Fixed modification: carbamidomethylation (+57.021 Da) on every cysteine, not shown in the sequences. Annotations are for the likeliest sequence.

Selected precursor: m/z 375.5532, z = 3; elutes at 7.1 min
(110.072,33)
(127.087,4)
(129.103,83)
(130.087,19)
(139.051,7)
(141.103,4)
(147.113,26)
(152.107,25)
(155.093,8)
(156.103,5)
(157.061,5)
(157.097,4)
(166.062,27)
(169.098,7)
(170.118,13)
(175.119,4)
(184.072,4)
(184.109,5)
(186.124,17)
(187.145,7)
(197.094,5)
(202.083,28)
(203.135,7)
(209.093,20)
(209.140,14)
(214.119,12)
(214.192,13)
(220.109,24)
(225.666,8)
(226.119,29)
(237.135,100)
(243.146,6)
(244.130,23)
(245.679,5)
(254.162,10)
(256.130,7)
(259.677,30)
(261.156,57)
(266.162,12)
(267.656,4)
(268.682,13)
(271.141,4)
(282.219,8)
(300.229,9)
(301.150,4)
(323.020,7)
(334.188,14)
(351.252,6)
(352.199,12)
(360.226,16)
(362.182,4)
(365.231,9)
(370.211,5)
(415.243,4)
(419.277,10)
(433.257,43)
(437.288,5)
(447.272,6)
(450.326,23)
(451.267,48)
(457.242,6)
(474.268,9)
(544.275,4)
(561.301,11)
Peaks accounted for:
147.113,y1 +K
261.156,y2 +N
360.226,y3 +V
474.268,y4 +N
561.301,y5 +S
237.135,b2 +VH
451.267,b3 +K[+86.0368]
129.103,y1-H2O
130.087,y1-NH3
243.146,y2-H2O
244.130,y2-NH3
457.242,y4-NH3
544.275,y5-NH3
433.257,b3-H2O
209.140,a2
184.072,internal-SN-H2O
186.124,internal-NV-CO
202.083,internal-SN
214.119,internal-NV
301.150,internal-SNV
352.199,internal-HK[+86.0368]
110.072,imm H
Peptide: VHK[+86.0368]ISNVNK (prob. 0.90)
Modified residues: hydroxyisobutyrylation on K3
Backbone bonds with an ion: 7 of 8
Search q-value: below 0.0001
Organism: Mus musculus
Residues the ladder does not order: V1-H2

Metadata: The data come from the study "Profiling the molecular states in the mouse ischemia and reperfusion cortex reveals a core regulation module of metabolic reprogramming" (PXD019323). The sample analysed here came from Mus musculus. Brain tissue lysed in 8 M urea, reduced, alkylated, trypsin digested; lactylpeptides enriched with pan anti-lactyllysine antibody beads; nanoLC (EASY-nLC 1000, 15 cm C18) on Q Exactive Plus, DDA top 12. Peptides were produced with trypsin as the protease. Instrument = Q Exactive Plus; fragmentation = HCD.